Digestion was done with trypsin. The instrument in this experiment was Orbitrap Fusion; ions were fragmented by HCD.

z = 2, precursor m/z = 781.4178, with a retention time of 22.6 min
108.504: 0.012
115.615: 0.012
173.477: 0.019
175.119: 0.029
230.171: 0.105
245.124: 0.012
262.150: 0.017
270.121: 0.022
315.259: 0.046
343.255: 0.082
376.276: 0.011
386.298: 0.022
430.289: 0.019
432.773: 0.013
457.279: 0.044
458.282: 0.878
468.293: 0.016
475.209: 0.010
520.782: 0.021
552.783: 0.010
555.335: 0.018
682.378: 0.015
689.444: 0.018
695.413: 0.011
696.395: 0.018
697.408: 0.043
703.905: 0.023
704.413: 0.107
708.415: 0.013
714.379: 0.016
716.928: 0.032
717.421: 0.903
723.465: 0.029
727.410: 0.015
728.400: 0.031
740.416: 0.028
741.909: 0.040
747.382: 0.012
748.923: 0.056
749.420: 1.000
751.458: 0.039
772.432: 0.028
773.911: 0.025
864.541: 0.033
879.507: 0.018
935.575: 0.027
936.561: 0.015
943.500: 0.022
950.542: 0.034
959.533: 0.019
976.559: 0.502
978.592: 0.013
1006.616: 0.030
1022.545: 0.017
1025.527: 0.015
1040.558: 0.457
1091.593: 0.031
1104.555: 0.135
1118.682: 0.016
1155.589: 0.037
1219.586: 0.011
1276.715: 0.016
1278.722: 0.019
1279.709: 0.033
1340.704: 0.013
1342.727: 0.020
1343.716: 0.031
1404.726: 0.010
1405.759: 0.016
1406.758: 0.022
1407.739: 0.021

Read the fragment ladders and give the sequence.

Neutral precursor mass: 1560.821 Da, from m/z 781.4178 at charge 2+.

For the y series, read from the C-terminus and start from water plus a proton (19.018):
y1 175.119: +156.101 = R
y2 262.150: +87.031 = S
y(n) 1104.555: +842.405 = a stretch that the mass alone does not identify
y(n) 1219.586: +115.031 = D
End of the y ladder to MH+: 342.24 = L/I with the terminal +229.16

b ladder (N-terminus first), start = proton (1.007):
b1 343.255: +342.248 = L/I with the terminal +229.16
b2 458.282: +115.027 = D
b3 555.335: +97.053 = P
b5 751.458: +196.123 = tentatively P + V, order unknown
b6 864.541: +113.083 = L/I
b7 935.575: +71.034 = A
b8 1006.616: +71.041 = A

Across the two ladders, b 1006.616 to the complement of y 262.150: 294.07 = a gap consistent with M(+15.99) + M(+15.99)

That gives (+229.16)-LDP{196.123}LAA{294.07}SR; these steps do not settle the rest. I and L are not distinguished.

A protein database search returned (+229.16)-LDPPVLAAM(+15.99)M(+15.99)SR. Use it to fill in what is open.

PV weighs 196.121, for the gap of 196.123.
M(+15.99)M(+15.99) weighs 294.071, for the gap of 294.07.
The peptide's calculated mass is 1560.821 Da.

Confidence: confident, 99%
Matched peaks:
175.119 y1
262.150 y2
1104.555 y10
552.783 y10++
1219.586 y11
343.255 b1
458.282 b2
555.335 b3
751.458 b5
864.541 b6
935.575 b7
1006.616 b8
245.124 y2-NH3
747.382 y7-CH4SO
943.500 y9-CH4SO
1040.558 y10-CH4SO
520.782 y10-CH4SO++
1155.589 y11-CH4SO
315.259 a1
430.289 a2
723.465 a5
749.420 parent-CH4SO++
230.171 intact tag